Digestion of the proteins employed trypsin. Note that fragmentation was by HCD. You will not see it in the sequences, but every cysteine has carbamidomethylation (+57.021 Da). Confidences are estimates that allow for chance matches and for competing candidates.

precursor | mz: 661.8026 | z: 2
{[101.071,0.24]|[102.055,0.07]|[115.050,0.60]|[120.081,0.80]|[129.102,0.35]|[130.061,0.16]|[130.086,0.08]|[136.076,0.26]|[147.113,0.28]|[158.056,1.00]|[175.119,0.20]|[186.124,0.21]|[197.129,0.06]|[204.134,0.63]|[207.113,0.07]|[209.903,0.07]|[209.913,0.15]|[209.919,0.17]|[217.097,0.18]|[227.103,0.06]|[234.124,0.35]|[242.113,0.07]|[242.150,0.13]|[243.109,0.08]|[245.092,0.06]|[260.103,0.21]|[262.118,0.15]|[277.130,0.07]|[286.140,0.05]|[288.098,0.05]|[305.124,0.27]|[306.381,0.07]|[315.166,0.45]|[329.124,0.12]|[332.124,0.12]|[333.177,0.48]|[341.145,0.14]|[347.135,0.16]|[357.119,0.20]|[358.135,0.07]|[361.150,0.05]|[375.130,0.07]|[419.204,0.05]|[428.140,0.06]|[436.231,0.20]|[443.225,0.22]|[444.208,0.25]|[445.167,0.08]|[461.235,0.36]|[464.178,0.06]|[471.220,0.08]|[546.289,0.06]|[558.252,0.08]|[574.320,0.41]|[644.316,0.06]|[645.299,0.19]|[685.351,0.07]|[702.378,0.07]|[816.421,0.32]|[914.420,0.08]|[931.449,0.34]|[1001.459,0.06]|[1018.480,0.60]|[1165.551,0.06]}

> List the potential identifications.
  [Carbamyl]-NFSDNQLQEGK 99%

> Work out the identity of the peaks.
101.071 is immonium Q, 102.055 is immonium E, 120.081 is immonium F, 129.102 is y1-H2O+, 130.061 is a1+, 130.086 is y1-NH3+, 147.113 is y1+, 158.056 is b1+, 186.124 is y2-H2O+, 204.134 is y2+, 242.150 is int QL, 243.109 is int NQ, 277.130 is a2+, 288.098 is b2-NH3+, 305.124 is b2+, 315.166 is y3-H2O+, 333.177 is y3+, 358.135 is int DNQ, 375.130 is b3-NH3+, 443.225 is y4-H2O+, 444.208 is y4-NH3+, 445.167 is int SDNQ, 461.235 is y4+, 464.178 is int FSDN, 471.220 is int DNQL, 574.320 is y5+, 685.351 is y6-NH3+, 702.378 is y6+, 816.421 is y7+, 914.420 is y8-NH3+, 931.449 is y8+, 1001.459 is y9-NH3+, 1018.480 is y9+, 1165.551 is y10+

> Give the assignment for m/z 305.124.
m/z 305.124 corresponds to b2+, i.e. the first 2 residues (NF), charge 1+.